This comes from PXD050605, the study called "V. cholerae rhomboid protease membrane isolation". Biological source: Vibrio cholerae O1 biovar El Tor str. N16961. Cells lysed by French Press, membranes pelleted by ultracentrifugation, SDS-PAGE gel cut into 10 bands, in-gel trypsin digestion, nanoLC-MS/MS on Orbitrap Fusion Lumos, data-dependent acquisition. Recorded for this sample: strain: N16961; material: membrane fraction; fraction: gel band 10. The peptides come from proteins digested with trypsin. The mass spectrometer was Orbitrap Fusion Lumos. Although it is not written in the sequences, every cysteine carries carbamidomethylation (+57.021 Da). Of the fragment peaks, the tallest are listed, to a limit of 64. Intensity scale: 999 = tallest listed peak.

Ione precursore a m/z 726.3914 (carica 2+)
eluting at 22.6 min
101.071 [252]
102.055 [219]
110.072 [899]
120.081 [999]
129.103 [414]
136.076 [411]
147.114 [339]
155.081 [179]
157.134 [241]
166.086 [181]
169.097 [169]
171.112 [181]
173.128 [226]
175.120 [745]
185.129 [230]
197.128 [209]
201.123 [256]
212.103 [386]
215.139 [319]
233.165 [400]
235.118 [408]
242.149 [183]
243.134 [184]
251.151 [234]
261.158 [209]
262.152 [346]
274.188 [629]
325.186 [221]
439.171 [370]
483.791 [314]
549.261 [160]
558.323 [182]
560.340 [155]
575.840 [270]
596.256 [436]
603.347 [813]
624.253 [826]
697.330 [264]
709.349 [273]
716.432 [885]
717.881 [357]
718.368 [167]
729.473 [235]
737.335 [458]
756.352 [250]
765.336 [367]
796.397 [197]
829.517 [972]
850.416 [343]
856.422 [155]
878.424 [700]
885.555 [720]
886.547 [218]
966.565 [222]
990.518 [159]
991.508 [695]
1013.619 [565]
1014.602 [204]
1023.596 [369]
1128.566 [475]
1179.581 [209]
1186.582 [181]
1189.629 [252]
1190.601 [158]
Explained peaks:
175.120 y1 +R
262.152 y2 +S
729.473 y7
885.555 y9 +GV
1013.619 y10 +Q
575.840 y11^2+ +H
439.171 b3 +DWH
624.253 b5 +QG
596.256 a5
717.881 p-NH3^2+
101.071 Q immonium
110.072 H immonium
First choice: DWHQGVIGILASR (almost certain, 99%)
Calculated mass: 1450.7681 Da
Error: +0.1 ppm
Protein: Single-stranded-DNA-specific exonuclease RecJ (VC_2417, Q9KPF1)
Taxon: Vibrio cholerae
Precursor neutral mass: 1450.768 Da
Stretches of unproven order: D1-W2, I7-A11